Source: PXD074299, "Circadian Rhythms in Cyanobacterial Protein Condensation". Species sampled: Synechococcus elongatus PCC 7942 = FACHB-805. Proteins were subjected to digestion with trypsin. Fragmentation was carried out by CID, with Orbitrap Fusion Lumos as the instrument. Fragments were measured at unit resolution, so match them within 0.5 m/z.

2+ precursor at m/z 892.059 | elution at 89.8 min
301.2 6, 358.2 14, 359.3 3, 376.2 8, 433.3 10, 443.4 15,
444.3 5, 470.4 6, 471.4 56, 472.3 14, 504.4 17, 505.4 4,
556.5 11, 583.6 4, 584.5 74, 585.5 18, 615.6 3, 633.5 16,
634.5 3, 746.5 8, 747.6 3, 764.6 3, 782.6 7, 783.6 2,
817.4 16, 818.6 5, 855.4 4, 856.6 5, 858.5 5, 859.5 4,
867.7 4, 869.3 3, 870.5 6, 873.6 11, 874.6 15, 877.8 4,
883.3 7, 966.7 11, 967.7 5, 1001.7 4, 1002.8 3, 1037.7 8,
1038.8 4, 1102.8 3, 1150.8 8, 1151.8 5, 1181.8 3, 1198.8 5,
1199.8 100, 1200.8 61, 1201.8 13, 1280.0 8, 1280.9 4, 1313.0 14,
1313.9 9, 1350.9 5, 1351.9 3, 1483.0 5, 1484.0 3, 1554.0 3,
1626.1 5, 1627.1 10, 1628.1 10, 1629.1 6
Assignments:
ion	m/z
y1 +K[TMT6plex]	376.2
y2 +G	433.3
y3 +A	504.4
y4 +E	633.5
y5 +I	746.5
y6 +A	817.4
y8 +IA	1001.7
y9 +T	1102.8
y10 +P	1199.8
y11 +L	1313.0
y13 +GL	1483.0
b1 +[TMT6plex]-A	301.2
b2 +G	358.2
b3 +L	471.4
b4 +L	584.5
b6 +PT	782.6
b8 +IA	966.7
b9 +A	1037.7
b10 +I	1150.8
b11 +E	1280.0
b12 +A	1350.9
y10-H2O	1181.8
b6-H2O	764.6
a3	443.4
a4	556.5
a7	867.7
b3 M+1	472.3
y3 M+1	505.4
b4 M+1	585.5
y4 M+1	634.5
y5 M+1	747.6
b6 M+1	783.6
y6 M+1	818.6
b8 M+1	967.7
y8 M+1	1002.8
b9 M+1	1038.8
b10 M+1	1151.8
y10 M+1	1200.8
b11 M+1	1280.9
y11 M+1	1313.9
b12 M+1	1351.9
y13 M+1	1484.0
Peptide: [TMT6plex]-AGLLPTIAAIEAGK[TMT6plex]
Confidence in the match: 99%
PTMs: a TMT 6/10/11-plex tag on the N-terminus and a TMT 6/10/11-plex tag on K14
Explained intensity: 81%
From protein: 1-deoxy-D-xylulose 5-phosphate reductoisomerase (dxr, Q31N26)
Taxon: Synechococcus elongatus
Precursor neutral mass: 1782.103 Da
Termini: one end was not made by the enzyme
Order not shown by the fragments: I7-A8